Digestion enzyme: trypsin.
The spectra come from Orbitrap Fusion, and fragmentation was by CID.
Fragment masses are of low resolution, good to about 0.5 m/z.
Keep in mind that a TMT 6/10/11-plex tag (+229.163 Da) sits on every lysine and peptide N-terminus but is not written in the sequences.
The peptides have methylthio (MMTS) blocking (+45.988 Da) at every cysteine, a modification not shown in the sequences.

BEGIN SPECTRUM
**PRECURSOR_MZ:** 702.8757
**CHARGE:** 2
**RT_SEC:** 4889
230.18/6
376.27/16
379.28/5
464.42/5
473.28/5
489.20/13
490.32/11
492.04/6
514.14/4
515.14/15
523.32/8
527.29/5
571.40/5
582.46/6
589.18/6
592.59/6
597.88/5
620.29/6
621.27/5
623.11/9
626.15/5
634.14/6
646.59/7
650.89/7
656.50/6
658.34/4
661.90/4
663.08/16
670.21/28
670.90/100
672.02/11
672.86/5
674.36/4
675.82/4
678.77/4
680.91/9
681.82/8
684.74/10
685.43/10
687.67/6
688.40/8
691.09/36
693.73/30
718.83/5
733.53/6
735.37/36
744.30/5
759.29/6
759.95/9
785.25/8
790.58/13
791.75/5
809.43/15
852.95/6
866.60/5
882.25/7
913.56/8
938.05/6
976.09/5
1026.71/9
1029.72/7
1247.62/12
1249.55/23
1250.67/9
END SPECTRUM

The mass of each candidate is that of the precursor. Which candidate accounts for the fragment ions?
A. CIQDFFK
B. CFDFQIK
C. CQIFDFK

A
Compare the matched b and y ions: 13 for A, 6 for B and 9 for C.

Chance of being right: 99%
Assignments:
735.37	b4
693.73	precursor-H2O^2
670.21	y3
376.27	y1
1026.71	y6
913.56	y5
523.32	y2
882.25	b5
620.29	b3
379.28	b1
464.42	a2